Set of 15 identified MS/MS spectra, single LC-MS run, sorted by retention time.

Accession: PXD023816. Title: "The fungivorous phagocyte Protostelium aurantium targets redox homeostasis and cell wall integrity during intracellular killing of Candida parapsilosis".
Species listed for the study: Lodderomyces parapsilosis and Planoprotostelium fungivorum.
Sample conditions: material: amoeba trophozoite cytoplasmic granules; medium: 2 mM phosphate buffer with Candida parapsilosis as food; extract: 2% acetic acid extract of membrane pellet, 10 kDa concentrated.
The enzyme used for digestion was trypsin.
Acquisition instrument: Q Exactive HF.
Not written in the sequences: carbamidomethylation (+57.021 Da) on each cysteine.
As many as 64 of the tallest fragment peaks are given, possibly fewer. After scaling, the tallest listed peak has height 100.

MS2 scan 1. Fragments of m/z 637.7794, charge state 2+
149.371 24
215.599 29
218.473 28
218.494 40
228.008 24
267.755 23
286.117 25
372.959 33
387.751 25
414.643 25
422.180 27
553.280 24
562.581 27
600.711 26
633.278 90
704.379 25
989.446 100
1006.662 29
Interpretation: NGNPGTTPNSCR [90%]
Share of listed intensity explained: 39%
Measured neutral mass: 1273.544 Da
Stretches of unproven order: N1-N3, P4-T7, P8-N9, S10-R12
What each peak is:
286.12: b3+
422.18: y3+
633.28: y5+
989.45: y9+

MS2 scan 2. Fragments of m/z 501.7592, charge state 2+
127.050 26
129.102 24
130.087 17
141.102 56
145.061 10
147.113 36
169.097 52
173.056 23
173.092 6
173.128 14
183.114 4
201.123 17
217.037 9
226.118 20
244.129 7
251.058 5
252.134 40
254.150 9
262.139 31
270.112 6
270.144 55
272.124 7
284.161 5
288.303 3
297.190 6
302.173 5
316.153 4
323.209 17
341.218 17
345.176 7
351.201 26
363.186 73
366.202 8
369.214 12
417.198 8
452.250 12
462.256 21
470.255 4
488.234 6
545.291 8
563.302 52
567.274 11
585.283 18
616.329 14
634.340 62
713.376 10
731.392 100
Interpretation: GDVPATVTDK [99%]
Share of listed intensity explained: 80%
Protein's organism: Planoprotostelium fungivorum
Measured neutral mass: 1001.504 Da
Stretches of unproven order: G1-D2
What each peak is:
129.10: y1-H2O+
130.09: y1-NH3+
141.10: PA-CO internal
145.06: a2+
147.11: y1+
169.10: PA internal
173.06: b2+
173.09: AT internal
173.13: TV-CO internal
183.11: TV-H2O internal
201.12: TV internal
244.13: a3+
252.13: PAT-H2O internal
262.14: y2+
270.14: PAT internal
272.12: b3+
284.16: TVT-H2O internal
302.17: TVT internal
345.18: y3-H2O+
363.19: y3+
366.20: y7++
369.21: VPAT internal
417.20: TVTD internal
462.26: y4+
545.29: y5-H2O+
563.30: y5+
616.33: y6-H2O+
634.34: y6+
713.38: y7-H2O+
731.39: y7+

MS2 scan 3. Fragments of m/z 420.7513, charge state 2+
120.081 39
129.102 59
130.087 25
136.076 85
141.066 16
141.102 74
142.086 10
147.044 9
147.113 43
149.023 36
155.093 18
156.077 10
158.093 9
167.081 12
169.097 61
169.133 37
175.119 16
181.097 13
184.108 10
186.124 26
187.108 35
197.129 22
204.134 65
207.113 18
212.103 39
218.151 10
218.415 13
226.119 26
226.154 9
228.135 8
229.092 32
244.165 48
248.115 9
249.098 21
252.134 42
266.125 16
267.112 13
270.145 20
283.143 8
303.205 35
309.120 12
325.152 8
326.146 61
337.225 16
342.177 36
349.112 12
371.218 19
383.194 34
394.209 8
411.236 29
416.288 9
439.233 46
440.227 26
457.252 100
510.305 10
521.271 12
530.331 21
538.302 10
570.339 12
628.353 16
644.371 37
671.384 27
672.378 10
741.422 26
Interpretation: VPNNLVGK [99%]
Share of listed intensity explained: 37%
Protein's organism: Planoprotostelium fungivorum
Measured neutral mass: 839.488 Da
Stretches of unproven order: none
What each peak is:
129.10: y1-H2O+
130.09: y1-NH3+
147.11: y1+
169.13: a2+
186.12: y2-H2O+
187.11: y2-NH3+
197.13: b2+
204.13: y2+
303.21: y3+
326.15: PNN internal
342.18: NNL internal
371.22: y7++
416.29: y4+
439.23: PNNL internal
510.31: a5+
521.27: b5-NH3+
530.33: y5+
538.30: b5+
644.37: y6+
741.42: y7+

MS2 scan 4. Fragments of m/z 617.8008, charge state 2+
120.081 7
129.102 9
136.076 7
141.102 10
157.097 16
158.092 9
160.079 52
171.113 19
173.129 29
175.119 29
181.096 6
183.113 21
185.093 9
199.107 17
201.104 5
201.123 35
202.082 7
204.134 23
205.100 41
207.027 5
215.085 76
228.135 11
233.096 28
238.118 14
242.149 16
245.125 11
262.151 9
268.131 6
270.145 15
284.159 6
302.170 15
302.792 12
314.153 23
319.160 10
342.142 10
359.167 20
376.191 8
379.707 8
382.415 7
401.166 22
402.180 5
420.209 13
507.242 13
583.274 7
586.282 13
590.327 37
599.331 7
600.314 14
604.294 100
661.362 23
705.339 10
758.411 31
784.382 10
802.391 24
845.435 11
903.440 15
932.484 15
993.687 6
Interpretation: MTVTPTPSTDGK [99%]
Share of listed intensity explained: 43%
Protein's organism: Planoprotostelium fungivorum
Measured neutral mass: 1233.587 Da
Stretches of unproven order: M1-T2, G11-K12
What each peak is:
129.10: y1-H2O+
204.13: y2+
205.10: a2+
215.09: b2-H2O+
233.10: b2+
284.16: TVT-H2O internal
302.17: TVT internal
314.15: b3-H2O+
319.16: y3+
401.17: PSTD internal
420.21: y4+
507.24: y5+
586.28: y6-H2O+
604.29: y6+
705.34: y7+
784.38: y8-H2O+
802.39: y8+
903.44: y9+

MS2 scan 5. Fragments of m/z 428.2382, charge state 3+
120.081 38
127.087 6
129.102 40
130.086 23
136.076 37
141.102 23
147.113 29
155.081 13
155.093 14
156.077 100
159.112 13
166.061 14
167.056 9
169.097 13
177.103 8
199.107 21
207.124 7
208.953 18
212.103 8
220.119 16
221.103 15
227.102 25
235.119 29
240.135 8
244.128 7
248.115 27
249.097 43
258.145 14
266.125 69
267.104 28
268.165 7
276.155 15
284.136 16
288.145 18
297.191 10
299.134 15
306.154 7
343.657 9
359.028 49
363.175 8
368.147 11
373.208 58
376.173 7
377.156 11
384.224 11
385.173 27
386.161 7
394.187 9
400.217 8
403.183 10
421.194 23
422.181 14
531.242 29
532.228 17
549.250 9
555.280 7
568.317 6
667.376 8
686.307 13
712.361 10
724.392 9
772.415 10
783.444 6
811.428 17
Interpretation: VSGPGIKDGVPEK [99%]
Share of listed intensity explained: 20%
Protein's organism: Planoprotostelium fungivorum
Measured neutral mass: 1281.693 Da
Stretches of unproven order: V1-G3, P4-I6, K7-G9
What each peak is:
129.10: y1-H2O+
130.09: y1-NH3+
147.11: y1+
159.11: a2+
169.10: b2-H2O+
244.13: b3+
258.15: y2-H2O+
276.16: y2+
373.21: y3+
772.42: y7+
811.43: b9+

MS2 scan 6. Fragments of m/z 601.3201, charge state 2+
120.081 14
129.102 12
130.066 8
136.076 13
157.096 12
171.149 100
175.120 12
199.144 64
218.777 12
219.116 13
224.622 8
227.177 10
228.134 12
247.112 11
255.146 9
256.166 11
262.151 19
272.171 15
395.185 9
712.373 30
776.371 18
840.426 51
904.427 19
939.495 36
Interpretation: VVVGAGAQM[Oxidation]TPR [90%]
Share of listed intensity explained: 77%
Protein's organism: Planoprotostelium fungivorum
Measured neutral mass: 1200.626 Da
Stretches of unproven order: G4-A5, G6-T10
What each peak is:
129.10: VG-CO internal
157.10: VG internal
171.15: a2+
175.12: y1+
199.14: b2+
228.13: VGA internal
255.15: y2-NH3+
256.17: VVG internal
272.17: y2+
712.37: y7-CH4SO+
776.37: y7+
840.43: y9-CH4SO+
904.43: y9+
939.50: y10-CH4SO+

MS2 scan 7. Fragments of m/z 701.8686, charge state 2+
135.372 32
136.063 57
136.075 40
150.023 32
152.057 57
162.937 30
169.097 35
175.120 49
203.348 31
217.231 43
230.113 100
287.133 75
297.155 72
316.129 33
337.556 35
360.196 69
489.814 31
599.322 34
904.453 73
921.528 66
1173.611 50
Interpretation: TQGVISDVKDQGR [90%]
Share of listed intensity explained: 40%
Protein's organism: Planoprotostelium fungivorum
Measured neutral mass: 1401.723 Da
Stretches of unproven order: T1-Q2, V4-I5, S6-D10, Q11-G12
What each peak is:
175.12: y1+
230.11: b2+
287.13: b3+
360.20: y3+
904.45: y8+
1173.61: y11+

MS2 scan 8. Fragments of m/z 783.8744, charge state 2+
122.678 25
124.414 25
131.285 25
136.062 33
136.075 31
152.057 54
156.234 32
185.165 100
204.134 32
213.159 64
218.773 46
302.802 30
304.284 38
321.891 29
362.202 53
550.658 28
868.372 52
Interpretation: VLSDGQVNNYDSAGK [90%]
Share of listed intensity explained: 48%
Protein's organism: Planoprotostelium fungivorum
Measured neutral mass: 1565.734 Da
Stretches of unproven order: V1-L2, S3-V7, N8-D11, S12-A13, G14-K15
What each peak is:
136.08: imm(Y)
185.17: a2+
204.13: y2+
213.16: b2+
362.20: y4+
868.37: y8+

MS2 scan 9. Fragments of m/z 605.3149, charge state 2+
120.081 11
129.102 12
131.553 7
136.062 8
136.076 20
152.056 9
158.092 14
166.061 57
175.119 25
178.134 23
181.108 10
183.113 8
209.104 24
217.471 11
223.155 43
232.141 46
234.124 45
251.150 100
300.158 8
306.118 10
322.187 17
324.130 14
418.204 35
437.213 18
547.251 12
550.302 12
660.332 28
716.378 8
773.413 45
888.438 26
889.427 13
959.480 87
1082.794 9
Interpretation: LHADILEGEGR [99%]
Share of listed intensity explained: 69%
Protein's organism: Planoprotostelium fungivorum
Measured neutral mass: 1208.615 Da
Stretches of unproven order: L1-H2, G8-E9
What each peak is:
158.09: y1-NH3+
175.12: y1+
181.11: HA-CO internal
209.10: HA internal
223.16: a2+
232.14: y2+
251.15: b2+
300.16: ADI internal
322.19: b3+
324.13: HAD internal
418.20: y4+
437.21: b4+
547.25: y5+
550.30: b5+
660.33: y6+
773.41: y7+
888.44: y8+
959.48: y9+

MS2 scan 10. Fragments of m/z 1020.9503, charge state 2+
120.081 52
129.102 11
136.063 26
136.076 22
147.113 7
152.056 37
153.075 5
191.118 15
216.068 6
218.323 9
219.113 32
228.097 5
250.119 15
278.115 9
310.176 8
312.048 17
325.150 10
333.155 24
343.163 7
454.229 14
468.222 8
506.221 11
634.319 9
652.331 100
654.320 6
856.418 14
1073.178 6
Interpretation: FANYGDGTSGTNGFPTGSYK [90%]
Share of listed intensity explained: 72%
Protein's organism: Planoprotostelium fungivorum
Measured neutral mass: 2039.886 Da
Stretches of unproven order: F1-A2, Y4-N12, G13-F14, P15-T16, G17-S18
What each peak is:
120.08: imm(F)
129.10: y1-H2O+
136.08: imm(Y)
147.11: y1+
191.12: a2+
219.11: b2+
250.12: NY-CO internal
278.12: NY internal
310.18: y2+
333.16: b3+
343.16: PTGS internal
454.23: y4+
506.22: PTGSY internal
634.32: y6-H2O+
652.33: y6+
856.42: y8+

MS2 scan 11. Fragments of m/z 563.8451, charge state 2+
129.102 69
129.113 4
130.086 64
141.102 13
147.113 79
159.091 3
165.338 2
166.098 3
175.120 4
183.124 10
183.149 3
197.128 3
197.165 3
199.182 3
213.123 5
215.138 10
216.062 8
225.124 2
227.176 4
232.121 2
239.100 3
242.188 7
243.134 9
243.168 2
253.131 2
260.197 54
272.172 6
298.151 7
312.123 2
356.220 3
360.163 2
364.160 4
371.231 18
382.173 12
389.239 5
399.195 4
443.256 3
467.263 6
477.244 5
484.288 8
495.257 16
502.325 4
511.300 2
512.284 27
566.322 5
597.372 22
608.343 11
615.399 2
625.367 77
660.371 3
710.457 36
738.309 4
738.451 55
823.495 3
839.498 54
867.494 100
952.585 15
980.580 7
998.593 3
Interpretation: KEAPIAKEIK [85%]
Share of listed intensity explained: 65%
Protein's organism: Planoprotostelium fungivorum
Measured neutral mass: 1125.676 Da
Stretches of unproven order: E2-K7
What each peak is:
129.10: y1-H2O+
130.09: y1-NH3+
147.11: y1+
215.14: EI-CO internal
225.12: EI-H2O internal
242.19: y2-H2O+
243.13: EI internal
243.17: y2-NH3+
260.20: y2+
371.23: y3-H2O+
389.24: y3+
710.46: a7+
738.45: b7+
839.50: a8+
867.49: b8+
952.59: a9+
980.58: b9+
998.59: y9+

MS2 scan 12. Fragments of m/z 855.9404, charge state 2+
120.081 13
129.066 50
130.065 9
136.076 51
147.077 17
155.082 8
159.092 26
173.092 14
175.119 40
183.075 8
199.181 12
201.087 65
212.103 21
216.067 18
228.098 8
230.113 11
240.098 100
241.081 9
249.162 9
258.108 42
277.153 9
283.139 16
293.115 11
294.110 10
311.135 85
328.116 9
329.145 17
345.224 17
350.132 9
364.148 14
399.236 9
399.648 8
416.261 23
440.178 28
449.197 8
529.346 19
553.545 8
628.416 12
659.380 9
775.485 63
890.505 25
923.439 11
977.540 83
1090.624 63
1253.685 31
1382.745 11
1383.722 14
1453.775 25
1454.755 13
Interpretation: EQAEYISDFVIAGLR [99%]
Share of listed intensity explained: 81%
Protein's organism: Planoprotostelium fungivorum
Measured neutral mass: 1709.866 Da
Stretches of unproven order: E1-Q2, G13-L14
What each peak is:
120.08: imm(F)
129.07: AG internal
136.08: imm(Y)
173.09: AE-CO internal
175.12: y1+
183.08: AE-H2O internal
201.09: AE internal
230.11: a2+
240.10: b2-H2O+
241.08: b2-NH3+
249.16: YI-CO internal
258.11: b2+
277.15: YI internal
293.12: EY internal
311.14: b3-H2O+
329.15: b3+
345.22: y3+
350.13: SDF internal
364.15: AEY internal
399.24: y4-NH3+
416.26: y4+
440.18: b4-H2O+
529.35: y5+
628.42: y6+
775.49: y7+
890.51: y8+
977.54: y9+
1090.62: y10+
1253.69: y11+
1382.75: y12+
1453.78: y13+

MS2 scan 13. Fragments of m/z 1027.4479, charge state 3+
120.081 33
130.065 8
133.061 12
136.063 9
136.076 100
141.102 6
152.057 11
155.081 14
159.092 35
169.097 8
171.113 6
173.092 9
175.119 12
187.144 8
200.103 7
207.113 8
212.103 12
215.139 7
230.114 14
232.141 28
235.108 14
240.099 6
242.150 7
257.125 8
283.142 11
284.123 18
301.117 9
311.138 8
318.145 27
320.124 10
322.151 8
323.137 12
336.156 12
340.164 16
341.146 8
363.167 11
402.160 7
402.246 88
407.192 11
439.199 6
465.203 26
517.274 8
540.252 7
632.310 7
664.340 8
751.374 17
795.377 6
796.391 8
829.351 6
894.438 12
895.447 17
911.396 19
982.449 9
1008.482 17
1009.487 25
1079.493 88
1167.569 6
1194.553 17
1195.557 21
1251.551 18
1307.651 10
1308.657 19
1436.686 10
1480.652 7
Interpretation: ATYAMDGFYAQFYATQGDPACSFDGIGR [99%]
Share of listed intensity explained: 66%
Measured neutral mass: 3079.322 Da
Stretches of unproven order: A1-T2, M5-A14, T15-Q16, G17-D18, G25-I26
What each peak is:
120.08: imm(F)
136.08: imm(Y)
141.10: PA-CO internal
155.08: b2-H2O+
169.10: PA internal
171.11: GI internal
173.09: b2+
175.12: y1+
200.10: AQ internal
207.11: YA-CO internal
212.10: TQ-H2O internal
230.11: TQ internal
232.14: y2+
235.11: YA internal
283.14: FY-CO internal
284.12: DPA internal
301.12: QGD internal
311.14: FY internal
318.15: b3-H2O+
320.12: DGF internal
336.16: b3+
341.15: GDPA internal
363.17: YAQ internal
402.16: TQGD internal
402.25: y4+
407.19: b4+
439.20: QFY internal
517.27: y5+
540.25: y10++
664.34: y6+
751.37: y7+
911.40: y8+
982.45: y9+
1079.49: y10+
1251.55: y12+
1480.65: y14+

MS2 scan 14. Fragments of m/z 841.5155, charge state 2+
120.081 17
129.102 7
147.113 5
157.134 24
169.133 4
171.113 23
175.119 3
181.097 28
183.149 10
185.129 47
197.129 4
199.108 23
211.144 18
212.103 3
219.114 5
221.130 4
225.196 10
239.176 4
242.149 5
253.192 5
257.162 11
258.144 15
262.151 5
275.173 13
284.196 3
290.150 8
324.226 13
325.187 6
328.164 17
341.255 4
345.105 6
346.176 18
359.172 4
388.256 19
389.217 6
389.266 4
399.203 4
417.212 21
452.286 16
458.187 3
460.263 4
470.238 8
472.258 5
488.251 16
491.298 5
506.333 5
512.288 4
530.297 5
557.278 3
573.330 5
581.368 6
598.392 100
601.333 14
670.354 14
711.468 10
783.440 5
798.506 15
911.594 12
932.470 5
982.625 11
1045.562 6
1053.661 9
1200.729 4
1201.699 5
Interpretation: LAVPTFAALSIPLLQK [99%]
Share of listed intensity explained: 79%
Protein's organism: Planoprotostelium fungivorum
Measured neutral mass: 1681.016 Da
Stretches of unproven order: L1-A2, P4-T5, P12-L13
What each peak is:
120.08: imm(F)
129.10: y1-H2O+
147.11: y1+
157.13: a2+
169.13: VP-CO internal
171.11: AV internal
181.10: PT-H2O internal
183.15: IP-CO internal
185.13: b2+
197.13: VP internal
199.11: PT internal
211.14: IP internal
219.11: FA internal
242.15: LQ internal
257.16: y2-H2O+
258.14: y2-NH3+
275.17: y2+
284.20: b3+
290.15: FAA internal
324.23: IPL internal
328.16: PTF-H2O internal
346.18: PTF internal
388.26: y3+
417.21: PTFA internal
452.29: PLLQ internal
488.25: PTFAA internal
581.37: y5-NH3+
598.39: y5+
601.33: PTFAAL internal
711.47: y6+
798.51: y7+
911.59: y8+
982.63: y9+
1053.66: y10+
1200.73: y11+

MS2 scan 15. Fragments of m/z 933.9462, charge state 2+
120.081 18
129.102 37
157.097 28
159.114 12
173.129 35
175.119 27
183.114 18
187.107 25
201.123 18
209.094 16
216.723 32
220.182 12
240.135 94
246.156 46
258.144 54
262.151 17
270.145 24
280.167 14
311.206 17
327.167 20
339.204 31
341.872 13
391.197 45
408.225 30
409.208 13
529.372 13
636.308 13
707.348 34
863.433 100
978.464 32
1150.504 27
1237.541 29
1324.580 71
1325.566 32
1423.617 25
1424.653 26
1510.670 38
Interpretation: GVTVSVSSGDDGVANFEAR [99%]
Share of listed intensity explained: 69%
Protein's organism: Planoprotostelium fungivorum
Measured neutral mass: 1865.878 Da
Stretches of unproven order: G1-V2, S5-V6, G9-D10, G12-V13, N15-E17
What each peak is:
120.08: imm(F)
129.10: a2+
157.10: b2+
159.11: VS-CO internal
173.13: VT-CO internal
175.12: y1+
183.11: VT-H2O internal
187.11: VS internal
201.12: VT internal
240.14: b3-H2O+
246.16: y2+
258.14: b3+
339.20: b4-H2O+
636.31: y5+
707.35: y6+
863.43: y8+
978.46: y9+
1150.50: y11+
1237.54: y12+
1324.58: y13+
1510.67: y15+